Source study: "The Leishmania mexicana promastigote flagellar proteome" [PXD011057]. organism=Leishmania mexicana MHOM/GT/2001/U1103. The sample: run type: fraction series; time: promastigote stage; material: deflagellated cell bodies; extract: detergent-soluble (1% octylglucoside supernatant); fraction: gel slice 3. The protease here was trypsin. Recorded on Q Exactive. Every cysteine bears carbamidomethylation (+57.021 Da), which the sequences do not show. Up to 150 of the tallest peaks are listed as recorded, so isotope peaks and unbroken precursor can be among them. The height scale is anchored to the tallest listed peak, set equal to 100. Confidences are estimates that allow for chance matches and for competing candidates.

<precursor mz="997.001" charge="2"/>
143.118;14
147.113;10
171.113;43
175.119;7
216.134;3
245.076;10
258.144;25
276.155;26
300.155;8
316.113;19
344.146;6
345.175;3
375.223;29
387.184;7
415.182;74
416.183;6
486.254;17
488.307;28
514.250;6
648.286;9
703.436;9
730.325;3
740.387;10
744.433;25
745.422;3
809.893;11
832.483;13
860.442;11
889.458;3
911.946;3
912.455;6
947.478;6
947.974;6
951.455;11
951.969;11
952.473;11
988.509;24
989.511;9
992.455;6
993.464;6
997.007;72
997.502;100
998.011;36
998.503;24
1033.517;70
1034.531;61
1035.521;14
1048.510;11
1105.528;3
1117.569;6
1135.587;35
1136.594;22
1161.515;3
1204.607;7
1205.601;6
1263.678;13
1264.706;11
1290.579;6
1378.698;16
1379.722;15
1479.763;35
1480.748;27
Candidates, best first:
* VAEN[Deamidated]VTDKTSDESKLVEK | 99%
Modified residues: deamidation on N4
Molecular formula: C83H141N21O35
Matched intensity: 66%
Cleavages seen: 14 of 17
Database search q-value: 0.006
Protein match: Uncharacterized protein (LMXM_34_4710, E9B700)
Location: 555-572
Protein's organism: Leishmania mexicana
Neutral mass: 1991.987 Da
Ions assigned: 143.118 -> a2+, 147.113 -> y1+, 171.113 -> b2+, 216.134 -> int(SK), 245.076 -> int(EN[Deamidated]), 258.144 -> y2-H2O+, 276.155 -> y2+, 300.155 -> b3+, 316.113 -> int(AEN[Deamidated]), 344.146 -> int(EN[Deamidated]V), 345.175 -> int(TDK), 375.223 -> y3+, 387.184 -> a4+, 415.182 -> b4+, 416.183 -> b4+ 13C, 486.254 -> a5+, 488.307 -> y4+, 514.250 -> b5+, 703.436 -> y6+, 730.325 -> b7+, 740.387 -> y13++, 809.893 -> b15++, 832.483 -> y7+, 911.946 -> y16++, 912.455 -> y16++ 13C, 947.478 -> y17++, 947.974 -> y17++ 13C, 997.007 -> precursor++, 997.502 -> precursor++ 13C, 998.011 -> precursor++ 13C2, 1117.569 -> y10-H2O+, 1135.587 -> y10+, 1136.594 -> y10+ 13C, 1161.515 -> b11+, 1263.678 -> y11+, 1290.579 -> b12+, 1378.698 -> y12+, 1479.763 -> y13+